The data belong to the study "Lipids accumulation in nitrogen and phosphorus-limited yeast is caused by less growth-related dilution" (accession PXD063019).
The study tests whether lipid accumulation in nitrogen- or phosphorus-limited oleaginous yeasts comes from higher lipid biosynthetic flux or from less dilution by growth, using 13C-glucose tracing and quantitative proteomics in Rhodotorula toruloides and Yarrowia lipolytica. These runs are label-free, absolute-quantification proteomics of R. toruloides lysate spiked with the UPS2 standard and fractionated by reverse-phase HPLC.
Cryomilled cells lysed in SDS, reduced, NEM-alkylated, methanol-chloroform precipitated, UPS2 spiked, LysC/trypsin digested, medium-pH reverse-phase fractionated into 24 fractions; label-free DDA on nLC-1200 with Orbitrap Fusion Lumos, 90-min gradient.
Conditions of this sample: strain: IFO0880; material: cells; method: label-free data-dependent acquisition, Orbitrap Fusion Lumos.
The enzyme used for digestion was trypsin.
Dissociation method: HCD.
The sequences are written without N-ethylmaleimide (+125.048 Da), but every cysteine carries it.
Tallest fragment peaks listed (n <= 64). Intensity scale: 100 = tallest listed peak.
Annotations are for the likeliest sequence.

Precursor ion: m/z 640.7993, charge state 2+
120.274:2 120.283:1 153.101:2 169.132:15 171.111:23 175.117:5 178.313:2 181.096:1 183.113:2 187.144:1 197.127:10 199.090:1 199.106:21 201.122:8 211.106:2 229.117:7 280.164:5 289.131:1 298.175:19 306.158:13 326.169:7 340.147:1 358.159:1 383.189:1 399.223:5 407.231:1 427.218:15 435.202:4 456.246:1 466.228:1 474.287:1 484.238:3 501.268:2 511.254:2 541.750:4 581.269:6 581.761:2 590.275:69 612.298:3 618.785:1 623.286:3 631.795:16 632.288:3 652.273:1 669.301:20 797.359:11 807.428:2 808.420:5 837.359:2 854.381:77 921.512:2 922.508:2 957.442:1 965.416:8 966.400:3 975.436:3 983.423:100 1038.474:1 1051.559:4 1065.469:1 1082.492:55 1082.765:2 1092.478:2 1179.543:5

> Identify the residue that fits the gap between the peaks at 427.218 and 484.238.
Taking the difference yields 57.020, in agreement with glycine (G), residue mass 57.021.

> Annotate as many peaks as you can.
y1+ 175.117, y2+ 306.158, y3+ 435.202, y5+ 669.301, y6+ 797.359, y7+ 854.381, y8+ 983.423, y9+ 1082.492, y9++ 541.750, y10+ 1179.543, y10++ 590.275, b2+ 199.106, b3+ 298.175, b4+ 427.218, b5+ 484.238, b6+ 612.298, b9+ 975.436, y2-NH3+ 289.131, y5-NH3+ 652.273, y7-NH3+ 837.359, y8-H2O+ 965.416, y8-NH3+ 966.400, y9-NH3+ 1065.469, y10-H2O++ 581.269, y10-NH3++ 581.761, b2-H2O+ 181.096, b3-H2O+ 280.164, b5-H2O+ 466.228, a2+ 171.111, a4+ 399.223, a5+ 456.246, precursor-H2O++ 631.795, precursor-NH3++ 632.288, PV-CO internal 169.132, PV internal 197.127, VE-CO internal 201.122, VE-H2O internal 211.106, VE internal 229.117, PVE internal 326.169, PVEG internal 383.189

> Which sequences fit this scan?
TPVEGQSFEMR, confident, 99%

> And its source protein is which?
BY PROTMAP: gi|472588587|gb|EMS26059.1| AGC/YANK protein kinase [Rhodosporidium toruloides NP11] gi|647396376|emb|CDR38506.1| RHTO0S03e10264g1_1 [Rhodosporidium toruloides] (FGENESH: predicted gene_1.447, A0A0K3CBR7, Rhodotorula toruloides), residues 478 to 488; number of other genes with the same peptide: 1.

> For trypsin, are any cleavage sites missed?
It has none.

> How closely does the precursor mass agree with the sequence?
We calculate m/z 640.8006, so the error is -2.1 ppm.